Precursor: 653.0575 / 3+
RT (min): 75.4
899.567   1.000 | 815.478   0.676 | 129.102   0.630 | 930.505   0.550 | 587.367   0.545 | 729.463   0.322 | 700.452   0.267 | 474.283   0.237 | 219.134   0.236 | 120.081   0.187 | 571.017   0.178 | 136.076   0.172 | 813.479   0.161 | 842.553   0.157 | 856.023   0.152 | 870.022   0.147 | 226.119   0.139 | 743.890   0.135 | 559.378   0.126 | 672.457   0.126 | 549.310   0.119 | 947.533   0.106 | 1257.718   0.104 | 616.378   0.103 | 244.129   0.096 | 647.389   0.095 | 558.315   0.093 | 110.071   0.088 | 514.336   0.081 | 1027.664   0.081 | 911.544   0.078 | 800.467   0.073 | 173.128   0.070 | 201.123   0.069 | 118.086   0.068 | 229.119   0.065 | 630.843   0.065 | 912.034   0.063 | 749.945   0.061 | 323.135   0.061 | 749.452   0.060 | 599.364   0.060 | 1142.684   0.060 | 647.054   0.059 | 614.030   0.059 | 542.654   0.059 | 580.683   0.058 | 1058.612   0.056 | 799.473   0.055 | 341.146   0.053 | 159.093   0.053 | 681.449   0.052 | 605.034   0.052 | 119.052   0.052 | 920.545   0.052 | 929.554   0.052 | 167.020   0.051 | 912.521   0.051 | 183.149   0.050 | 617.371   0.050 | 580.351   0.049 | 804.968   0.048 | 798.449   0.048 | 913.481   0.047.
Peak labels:
118.086,y1
120.081,imm F
201.123,y2-H2O
219.134,y2
229.119,internal-ID
244.129,internal-DK
474.283,b4
514.336,y9^2+
549.310,b10-H2O^2+
558.315,b10^2+
587.367,b5
616.378,y5
647.054,precursor-H2O^3+
647.389,precursor-NH3^3+
672.457,a6
700.452,b6
729.463,y6
749.452,b13^2+
798.449,b7-NH3
804.968,b14-NH3^2+
813.479,b14^2+
815.478,b7
842.553,y7
870.022,b15^2+
899.567,y8
911.544,b16-H2O^2+
912.034,b16-NH3^2+
913.481,b8-NH3
920.545,b16^2+
930.505,b8
1027.664,y9
1142.684,y10
1257.718,y11
Proposed sequence: RGLFIIDDKGILRQITV, probability 99%
PTMs: none
Theoretical neutral mass: 1956.1520 Da
Share of listed intensity explained: 67%
Backbone bonds with an ion: 13 of 16
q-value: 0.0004
From protein: Peroxiredoxin-1 (PRDX1, Q06830)
Position in protein: 128-144

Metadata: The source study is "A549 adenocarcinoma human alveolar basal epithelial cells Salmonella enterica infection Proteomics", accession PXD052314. Species listed for the study: Escherichia coli and Homo sapiens. Experimental condition: strain: A549; material: cells. Measurement was carried out with no protease digestion. Peptides were fragmented with HCD and the spectra were recorded on Orbitrap Exploris 480.